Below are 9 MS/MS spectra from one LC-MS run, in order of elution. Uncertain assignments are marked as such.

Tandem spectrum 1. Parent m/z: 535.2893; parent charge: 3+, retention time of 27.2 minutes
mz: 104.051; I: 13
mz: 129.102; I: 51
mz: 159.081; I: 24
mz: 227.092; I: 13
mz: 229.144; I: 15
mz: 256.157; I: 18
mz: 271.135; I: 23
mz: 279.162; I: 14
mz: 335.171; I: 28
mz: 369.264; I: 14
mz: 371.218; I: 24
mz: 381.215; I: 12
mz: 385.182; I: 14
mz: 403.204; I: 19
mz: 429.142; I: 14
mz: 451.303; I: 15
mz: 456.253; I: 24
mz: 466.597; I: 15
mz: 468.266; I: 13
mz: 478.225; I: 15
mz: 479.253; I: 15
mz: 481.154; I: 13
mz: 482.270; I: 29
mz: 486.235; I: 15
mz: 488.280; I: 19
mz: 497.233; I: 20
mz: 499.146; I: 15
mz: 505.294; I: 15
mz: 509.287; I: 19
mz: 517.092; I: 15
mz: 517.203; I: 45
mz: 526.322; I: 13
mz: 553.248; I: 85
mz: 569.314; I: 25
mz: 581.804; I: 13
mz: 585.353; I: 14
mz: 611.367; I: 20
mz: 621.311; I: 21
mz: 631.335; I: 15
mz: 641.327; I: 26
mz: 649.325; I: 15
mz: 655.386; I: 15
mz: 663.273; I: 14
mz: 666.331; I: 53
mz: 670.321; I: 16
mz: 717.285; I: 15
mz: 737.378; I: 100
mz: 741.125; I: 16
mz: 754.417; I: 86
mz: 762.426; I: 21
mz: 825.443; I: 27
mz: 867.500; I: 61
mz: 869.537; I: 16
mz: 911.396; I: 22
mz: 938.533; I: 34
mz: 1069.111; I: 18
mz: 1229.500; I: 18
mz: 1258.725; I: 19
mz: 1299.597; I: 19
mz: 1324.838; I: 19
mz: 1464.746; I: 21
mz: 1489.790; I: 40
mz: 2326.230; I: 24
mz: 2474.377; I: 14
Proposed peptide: GKPTEGALIALAM[Oxidation]KMG [0.80] / GKPTEGALIALAMKM[Oxidation]G [0.10]
Too few site-determining ions to place the modification firmly.
Organism: Homo sapiens
Explained peaks, assuming the first: y3 335.171, y5 553.248, y6 666.331, y7 737.378, y9²⁺ 482.270, b7 641.327, b8 754.417, b9 867.500, b10 938.533, b11²⁺ 526.322, y6-NH3 649.325, y10-NH3²⁺ 509.287, internal ALAM[Oxidation] 403.204, internal KPTE 456.253, imm(M) 104.051

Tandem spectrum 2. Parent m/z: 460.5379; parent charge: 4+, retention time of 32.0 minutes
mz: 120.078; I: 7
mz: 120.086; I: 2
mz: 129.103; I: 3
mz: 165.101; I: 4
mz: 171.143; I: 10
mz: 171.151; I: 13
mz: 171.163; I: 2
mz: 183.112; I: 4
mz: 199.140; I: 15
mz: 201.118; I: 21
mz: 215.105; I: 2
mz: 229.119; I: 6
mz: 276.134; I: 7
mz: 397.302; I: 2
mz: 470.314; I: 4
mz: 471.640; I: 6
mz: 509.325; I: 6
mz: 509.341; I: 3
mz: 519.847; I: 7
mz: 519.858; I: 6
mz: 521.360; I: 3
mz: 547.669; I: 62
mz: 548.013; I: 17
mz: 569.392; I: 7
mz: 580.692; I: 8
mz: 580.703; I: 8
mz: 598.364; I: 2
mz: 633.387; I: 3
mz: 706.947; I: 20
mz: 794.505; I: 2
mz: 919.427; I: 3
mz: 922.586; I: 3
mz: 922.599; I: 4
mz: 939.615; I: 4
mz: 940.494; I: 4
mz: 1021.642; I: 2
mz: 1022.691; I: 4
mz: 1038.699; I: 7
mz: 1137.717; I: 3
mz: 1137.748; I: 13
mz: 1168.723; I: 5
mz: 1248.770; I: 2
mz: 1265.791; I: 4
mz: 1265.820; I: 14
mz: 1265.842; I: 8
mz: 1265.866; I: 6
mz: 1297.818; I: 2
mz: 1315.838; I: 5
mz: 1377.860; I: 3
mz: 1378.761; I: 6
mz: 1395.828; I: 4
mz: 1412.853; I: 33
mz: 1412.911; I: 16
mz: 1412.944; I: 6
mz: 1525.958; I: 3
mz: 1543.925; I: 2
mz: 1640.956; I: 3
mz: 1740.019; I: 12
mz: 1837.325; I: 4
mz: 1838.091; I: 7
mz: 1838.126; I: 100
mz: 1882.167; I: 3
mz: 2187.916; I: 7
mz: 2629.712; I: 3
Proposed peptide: VVDIFQVVKALRKARP [0.99]
Chemical formula: C85H147N25O20
Organism: Homo sapiens
Explained peaks: y8 939.615, y8²⁺ 470.314, y9 1038.699, y9²⁺ 519.847, y10 1137.748, y10²⁺ 569.392, y11 1265.820, y12 1412.911, y12²⁺ 706.947, y12³⁺ 471.640, y13 1525.958, y13³⁺ 509.325, y14 1640.956, y14³⁺ 547.669, y15 1740.019, y15³⁺ 580.692, b2 199.140, y7-NH3 794.505, y8-NH3 922.599, y9-NH3 1021.642, y11-NH3 1248.770, y12-NH3 1395.828, b11-NH3²⁺ 598.364, a2 171.151, internal VD 215.105, internal DI 229.119, internal FQ 276.134, imm(F) 120.078, y14³⁺ iso1 548.013

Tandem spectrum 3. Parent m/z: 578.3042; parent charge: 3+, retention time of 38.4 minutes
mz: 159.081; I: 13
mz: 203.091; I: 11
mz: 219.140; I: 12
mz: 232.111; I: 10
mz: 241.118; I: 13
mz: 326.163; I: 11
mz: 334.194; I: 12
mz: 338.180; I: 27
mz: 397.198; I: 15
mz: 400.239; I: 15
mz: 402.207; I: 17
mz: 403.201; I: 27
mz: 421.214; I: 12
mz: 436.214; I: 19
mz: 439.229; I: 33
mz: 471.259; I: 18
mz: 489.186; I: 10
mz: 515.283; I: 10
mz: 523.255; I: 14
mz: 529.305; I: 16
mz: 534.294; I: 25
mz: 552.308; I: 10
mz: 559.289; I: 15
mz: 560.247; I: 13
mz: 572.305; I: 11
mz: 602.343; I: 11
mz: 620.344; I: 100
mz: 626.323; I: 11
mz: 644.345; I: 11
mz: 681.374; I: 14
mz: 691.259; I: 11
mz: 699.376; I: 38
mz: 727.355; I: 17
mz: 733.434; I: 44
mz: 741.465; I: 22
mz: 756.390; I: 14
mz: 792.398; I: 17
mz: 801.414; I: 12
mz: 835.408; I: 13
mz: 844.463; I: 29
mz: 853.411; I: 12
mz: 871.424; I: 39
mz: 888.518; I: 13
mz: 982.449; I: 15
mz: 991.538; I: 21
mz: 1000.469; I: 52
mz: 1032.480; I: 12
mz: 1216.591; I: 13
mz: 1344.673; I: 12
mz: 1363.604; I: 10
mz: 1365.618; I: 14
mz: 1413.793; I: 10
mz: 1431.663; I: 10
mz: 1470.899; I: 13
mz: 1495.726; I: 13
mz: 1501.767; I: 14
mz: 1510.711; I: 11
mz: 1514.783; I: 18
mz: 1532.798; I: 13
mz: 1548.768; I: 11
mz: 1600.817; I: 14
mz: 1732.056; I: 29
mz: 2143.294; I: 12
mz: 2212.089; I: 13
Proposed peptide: SLHTLFGDELCKVASL [0.99]
Chemical formula: C77H125N19O24S
Organism: Bos taurus
Explained peaks: y2 219.140, y6 620.344, y7 733.434, y14 1532.798, b3 338.180, b4 439.229, b5 552.308, b6 699.376, b7 756.390, b8 871.424, b8²⁺ 436.214, b9 1000.469, b11 1216.591, b12 1344.673, b14 1514.783, b15²⁺ 801.414, y6-H2O 602.343, y8-H2O 844.463, b4-H2O 421.214, b5-H2O 534.294, b6-H2O 681.374, b8-H2O 853.411, b9-H2O 982.449, b15-H2O²⁺ 792.398, parent-H2O³⁺ 572.305, internal CK 232.111

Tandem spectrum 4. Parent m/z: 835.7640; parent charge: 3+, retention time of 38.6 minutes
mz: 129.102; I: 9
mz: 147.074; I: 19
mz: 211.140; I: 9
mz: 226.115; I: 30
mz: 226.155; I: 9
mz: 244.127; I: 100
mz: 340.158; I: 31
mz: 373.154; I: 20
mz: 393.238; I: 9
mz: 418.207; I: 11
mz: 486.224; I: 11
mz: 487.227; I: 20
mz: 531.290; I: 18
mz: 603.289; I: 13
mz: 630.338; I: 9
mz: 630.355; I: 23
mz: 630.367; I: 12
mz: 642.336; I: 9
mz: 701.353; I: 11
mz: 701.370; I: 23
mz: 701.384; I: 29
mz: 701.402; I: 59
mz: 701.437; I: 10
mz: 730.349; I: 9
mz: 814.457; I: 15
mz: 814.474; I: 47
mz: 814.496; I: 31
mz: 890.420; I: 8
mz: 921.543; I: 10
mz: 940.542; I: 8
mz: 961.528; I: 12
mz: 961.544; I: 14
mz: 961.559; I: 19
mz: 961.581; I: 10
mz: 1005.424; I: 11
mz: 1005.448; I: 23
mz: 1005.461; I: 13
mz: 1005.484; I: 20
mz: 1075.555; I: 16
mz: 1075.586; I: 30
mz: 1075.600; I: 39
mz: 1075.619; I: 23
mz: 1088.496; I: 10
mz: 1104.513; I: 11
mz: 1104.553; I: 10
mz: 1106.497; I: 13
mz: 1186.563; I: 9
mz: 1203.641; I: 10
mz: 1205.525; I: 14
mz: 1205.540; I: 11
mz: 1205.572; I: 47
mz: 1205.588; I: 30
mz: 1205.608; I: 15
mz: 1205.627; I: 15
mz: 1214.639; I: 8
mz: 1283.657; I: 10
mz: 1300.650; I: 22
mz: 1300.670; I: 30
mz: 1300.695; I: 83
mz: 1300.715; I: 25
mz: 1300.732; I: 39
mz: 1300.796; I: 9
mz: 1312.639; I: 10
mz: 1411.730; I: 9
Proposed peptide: VPKDYTGEDVTPQNFLAVLRGDA [0.99]
Chemical formula: C111H173N29O37
Organism: Homo sapiens
Explained peaks: y4 418.207, y5 531.290, y6 630.355, y7 701.402, y8 814.474, y9 961.544, y10 1075.586, y11 1203.641, y12 1300.695, y13²⁺ 701.384, b8 890.420, b9 1005.448, b10 1104.513, b11 1205.572, b11²⁺ 603.289, y12-NH3 1283.657, y12-NH3²⁺ 642.336, internal PQN 340.158, internal PQNF 487.227

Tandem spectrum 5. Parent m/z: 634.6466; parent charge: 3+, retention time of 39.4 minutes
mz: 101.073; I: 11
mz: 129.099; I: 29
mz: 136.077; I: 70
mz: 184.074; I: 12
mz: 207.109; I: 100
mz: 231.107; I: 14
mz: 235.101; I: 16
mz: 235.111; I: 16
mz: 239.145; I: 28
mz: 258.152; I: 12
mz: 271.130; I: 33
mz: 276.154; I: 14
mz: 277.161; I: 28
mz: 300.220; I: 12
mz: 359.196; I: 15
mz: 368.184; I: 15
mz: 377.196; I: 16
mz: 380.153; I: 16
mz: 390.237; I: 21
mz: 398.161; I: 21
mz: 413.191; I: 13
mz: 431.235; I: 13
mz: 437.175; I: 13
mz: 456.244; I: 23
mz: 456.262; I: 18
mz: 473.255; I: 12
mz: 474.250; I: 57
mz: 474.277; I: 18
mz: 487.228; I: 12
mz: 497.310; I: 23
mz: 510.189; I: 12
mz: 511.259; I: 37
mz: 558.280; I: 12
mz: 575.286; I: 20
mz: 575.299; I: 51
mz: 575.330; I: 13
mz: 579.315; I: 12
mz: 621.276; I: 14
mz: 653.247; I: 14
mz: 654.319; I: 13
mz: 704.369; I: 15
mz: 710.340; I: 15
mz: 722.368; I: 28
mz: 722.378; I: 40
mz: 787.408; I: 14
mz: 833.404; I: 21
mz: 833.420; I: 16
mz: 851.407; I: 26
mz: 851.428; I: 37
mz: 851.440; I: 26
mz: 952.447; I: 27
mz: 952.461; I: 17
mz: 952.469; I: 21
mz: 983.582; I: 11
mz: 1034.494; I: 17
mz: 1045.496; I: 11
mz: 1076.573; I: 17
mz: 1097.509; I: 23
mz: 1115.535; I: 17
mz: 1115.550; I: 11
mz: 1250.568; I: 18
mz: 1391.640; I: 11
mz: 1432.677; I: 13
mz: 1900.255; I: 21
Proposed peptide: SFYLLYYTEFTPTEK [0.99]
Chemical formula: C93H128N16O27
Organism: Homo sapiens
Explained peaks: y2 276.154, y3 377.196, y4 474.250, y5 575.299, y6 722.368, y7 851.407, y8 952.461, y9 1115.535, y9²⁺ 558.280, y11 1391.640, b2 235.111, b3 398.161, b4 511.259, b6 787.408, y1-H2O 129.099, y2-H2O 258.152, y3-H2O 359.196, y4-H2O 456.244, y6-H2O 704.369, y7-H2O 833.404, y9-H2O 1097.509, b3-H2O 380.153, a2 207.109, internal YLL 390.237, imm(Y) 136.077

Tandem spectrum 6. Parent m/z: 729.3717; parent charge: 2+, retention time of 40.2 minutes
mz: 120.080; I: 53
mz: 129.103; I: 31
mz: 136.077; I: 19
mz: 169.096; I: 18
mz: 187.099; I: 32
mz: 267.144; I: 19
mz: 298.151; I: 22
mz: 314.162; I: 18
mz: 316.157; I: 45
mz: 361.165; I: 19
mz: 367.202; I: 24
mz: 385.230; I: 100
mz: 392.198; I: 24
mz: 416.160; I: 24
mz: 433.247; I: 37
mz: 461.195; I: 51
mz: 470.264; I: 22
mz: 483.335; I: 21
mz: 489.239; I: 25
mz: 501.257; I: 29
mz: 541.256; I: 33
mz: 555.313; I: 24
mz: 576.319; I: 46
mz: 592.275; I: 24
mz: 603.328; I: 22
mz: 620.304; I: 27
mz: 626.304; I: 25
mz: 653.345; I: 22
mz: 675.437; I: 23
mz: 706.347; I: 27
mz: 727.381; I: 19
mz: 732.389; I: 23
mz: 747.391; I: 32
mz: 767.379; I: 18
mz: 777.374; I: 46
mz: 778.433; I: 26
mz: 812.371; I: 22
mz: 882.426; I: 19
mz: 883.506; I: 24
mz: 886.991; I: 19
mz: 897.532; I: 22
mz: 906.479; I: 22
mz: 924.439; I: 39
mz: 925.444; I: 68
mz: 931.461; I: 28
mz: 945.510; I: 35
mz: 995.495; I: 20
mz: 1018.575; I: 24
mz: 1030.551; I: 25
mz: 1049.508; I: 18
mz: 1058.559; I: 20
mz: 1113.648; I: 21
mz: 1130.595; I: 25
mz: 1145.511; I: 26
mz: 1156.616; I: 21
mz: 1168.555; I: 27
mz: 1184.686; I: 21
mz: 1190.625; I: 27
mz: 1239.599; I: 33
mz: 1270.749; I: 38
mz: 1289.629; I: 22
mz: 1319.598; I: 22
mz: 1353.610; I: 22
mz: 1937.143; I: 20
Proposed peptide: APFFLSDFKDALS [0.99]
Chemical formula: C70H100N14O20
Organism: Homo sapiens
Explained peaks: y8 882.426, y9 995.495, y11 1289.629, b2 169.096, b3 316.157, b5 576.319, b8 925.444, b10 1168.555, b11 1239.599, b11²⁺ 620.304, y7-H2O 777.374, y9-H2O²⁺ 489.239, b3-H2O 298.151, internal PFF 392.198, imm(F) 120.080

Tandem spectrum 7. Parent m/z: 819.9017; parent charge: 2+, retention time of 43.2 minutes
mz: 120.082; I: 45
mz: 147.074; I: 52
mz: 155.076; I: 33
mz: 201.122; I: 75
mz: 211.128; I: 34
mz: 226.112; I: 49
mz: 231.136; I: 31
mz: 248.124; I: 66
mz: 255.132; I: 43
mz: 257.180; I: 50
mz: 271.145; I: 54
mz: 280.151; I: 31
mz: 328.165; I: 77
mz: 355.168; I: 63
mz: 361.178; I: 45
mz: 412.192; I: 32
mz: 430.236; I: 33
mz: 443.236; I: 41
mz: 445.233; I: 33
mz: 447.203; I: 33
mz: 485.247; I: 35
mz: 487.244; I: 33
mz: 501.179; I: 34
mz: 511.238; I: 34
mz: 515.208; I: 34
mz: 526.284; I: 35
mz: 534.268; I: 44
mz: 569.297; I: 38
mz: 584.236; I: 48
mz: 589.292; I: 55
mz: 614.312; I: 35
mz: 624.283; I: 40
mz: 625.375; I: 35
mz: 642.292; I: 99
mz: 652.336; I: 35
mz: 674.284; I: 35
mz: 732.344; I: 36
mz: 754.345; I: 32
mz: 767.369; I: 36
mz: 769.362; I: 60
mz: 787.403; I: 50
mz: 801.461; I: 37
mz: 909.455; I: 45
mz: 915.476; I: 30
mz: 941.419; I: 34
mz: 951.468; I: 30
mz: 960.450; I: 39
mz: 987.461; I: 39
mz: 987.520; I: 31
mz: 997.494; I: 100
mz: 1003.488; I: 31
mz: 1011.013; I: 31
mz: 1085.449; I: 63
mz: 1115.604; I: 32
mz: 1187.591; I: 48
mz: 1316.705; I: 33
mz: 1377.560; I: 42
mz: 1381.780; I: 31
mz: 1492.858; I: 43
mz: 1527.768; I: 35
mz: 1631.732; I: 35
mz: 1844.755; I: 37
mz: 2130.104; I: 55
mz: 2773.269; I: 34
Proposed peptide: GPAGEMVPTFFGSLTQ [0.90]
Chemical formula: C74H111N17O23S
Organism: Homo sapiens
Explained peaks: y1 147.074, y2 248.124, y6 652.336, y9 997.494, b2 155.076, b3 226.112, b5 412.192, b7 642.292, b10 987.461, y4-H2O 430.236, y5-H2O 487.244, b7-H2O 624.283, internal MVP 328.165, imm(F) 120.082

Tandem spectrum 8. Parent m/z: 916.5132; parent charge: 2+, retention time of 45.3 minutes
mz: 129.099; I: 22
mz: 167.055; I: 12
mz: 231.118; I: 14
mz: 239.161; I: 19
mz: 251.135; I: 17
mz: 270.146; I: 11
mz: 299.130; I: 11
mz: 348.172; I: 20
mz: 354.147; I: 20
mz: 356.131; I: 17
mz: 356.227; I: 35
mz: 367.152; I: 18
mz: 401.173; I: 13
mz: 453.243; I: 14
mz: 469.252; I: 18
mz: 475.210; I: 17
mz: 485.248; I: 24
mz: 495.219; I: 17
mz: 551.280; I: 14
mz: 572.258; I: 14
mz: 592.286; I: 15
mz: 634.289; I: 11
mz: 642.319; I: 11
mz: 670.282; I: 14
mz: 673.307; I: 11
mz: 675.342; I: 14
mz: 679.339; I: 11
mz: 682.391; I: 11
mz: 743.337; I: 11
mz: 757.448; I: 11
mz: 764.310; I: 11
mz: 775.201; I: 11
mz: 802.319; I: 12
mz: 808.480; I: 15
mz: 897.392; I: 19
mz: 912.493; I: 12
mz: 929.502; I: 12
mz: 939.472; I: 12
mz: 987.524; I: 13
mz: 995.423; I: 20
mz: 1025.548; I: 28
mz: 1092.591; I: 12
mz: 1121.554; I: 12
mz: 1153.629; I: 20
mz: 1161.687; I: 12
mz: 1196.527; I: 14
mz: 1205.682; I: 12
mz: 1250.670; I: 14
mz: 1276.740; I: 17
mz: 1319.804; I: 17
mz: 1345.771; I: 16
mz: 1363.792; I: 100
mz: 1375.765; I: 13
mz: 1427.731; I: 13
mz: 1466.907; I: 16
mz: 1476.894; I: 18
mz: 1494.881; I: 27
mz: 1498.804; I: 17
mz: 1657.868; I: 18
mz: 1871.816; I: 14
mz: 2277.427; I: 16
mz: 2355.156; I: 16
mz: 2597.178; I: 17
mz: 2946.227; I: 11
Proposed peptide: [Gln->pyro-Glu]-QFPLPLKERLAAFYGV [0.99]
Chemical formula: C90H134N20O21
Organism: Homo sapiens
Explained peaks: y4 485.248, y9 1025.548, y10 1153.629, y12 1363.792, y12²⁺ 682.391, y13 1476.894, b4 469.252, b9 1092.591, b10 1205.682, b11 1276.740, b13 1494.881, b14 1657.868, y12-H2O 1345.771, a2 231.118

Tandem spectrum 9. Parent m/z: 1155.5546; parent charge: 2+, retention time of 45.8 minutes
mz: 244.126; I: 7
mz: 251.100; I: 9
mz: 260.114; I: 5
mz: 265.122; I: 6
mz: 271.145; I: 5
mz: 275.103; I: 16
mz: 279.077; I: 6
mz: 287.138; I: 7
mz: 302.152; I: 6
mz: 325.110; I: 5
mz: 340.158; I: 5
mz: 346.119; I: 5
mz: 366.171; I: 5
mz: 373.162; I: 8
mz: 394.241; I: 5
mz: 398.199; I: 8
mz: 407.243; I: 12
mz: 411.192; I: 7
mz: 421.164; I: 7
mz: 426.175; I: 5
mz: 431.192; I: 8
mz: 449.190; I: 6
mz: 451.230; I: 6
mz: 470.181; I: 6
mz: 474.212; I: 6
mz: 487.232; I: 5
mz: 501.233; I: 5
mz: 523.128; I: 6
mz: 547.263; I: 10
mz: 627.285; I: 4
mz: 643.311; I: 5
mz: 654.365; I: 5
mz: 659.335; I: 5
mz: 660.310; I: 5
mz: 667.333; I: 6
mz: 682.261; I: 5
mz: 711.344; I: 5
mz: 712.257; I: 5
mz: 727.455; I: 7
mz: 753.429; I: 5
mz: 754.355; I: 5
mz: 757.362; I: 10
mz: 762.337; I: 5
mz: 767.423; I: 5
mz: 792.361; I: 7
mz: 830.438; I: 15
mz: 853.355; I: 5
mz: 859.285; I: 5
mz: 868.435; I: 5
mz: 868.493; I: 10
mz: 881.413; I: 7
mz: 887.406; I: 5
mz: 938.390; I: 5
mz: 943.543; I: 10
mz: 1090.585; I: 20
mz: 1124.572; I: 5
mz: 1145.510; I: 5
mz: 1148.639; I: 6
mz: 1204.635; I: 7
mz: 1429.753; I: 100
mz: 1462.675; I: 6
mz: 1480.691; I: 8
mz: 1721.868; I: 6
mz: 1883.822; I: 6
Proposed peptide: DYTGEDVTPQNFLAVLRGDAE [0.90]
Chemical formula: C100H152N26O37
Organism: Homo sapiens
Explained peaks: y5 547.263, y6 660.310, y8 830.438, y9 943.543, y10 1090.585, y11 1204.635, y13 1429.753, b13 1480.691, y6-NH3 643.311, y14-NH3²⁺ 757.362, b13-H2O 1462.675, a2 251.100, internal PQN 340.158, internal PQNF 487.232

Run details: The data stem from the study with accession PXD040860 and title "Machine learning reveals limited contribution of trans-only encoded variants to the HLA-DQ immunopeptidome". Sample organism: Homo sapiens. Recorded for this sample: run type: fraction series; strain: IHW09013; material: HLA-homozygous B lymphoblastoid cells; medium: RPMI with 15% fetal bovine serum and sodium pyruvate; extract: HLA-DQ-bound peptides (SPVL3 antibody affinity eluate); fraction: RP-HPLC fraction 26. The spectra come from peptides that were not subjected to protease digestion. MS used: TripleTOF 5600.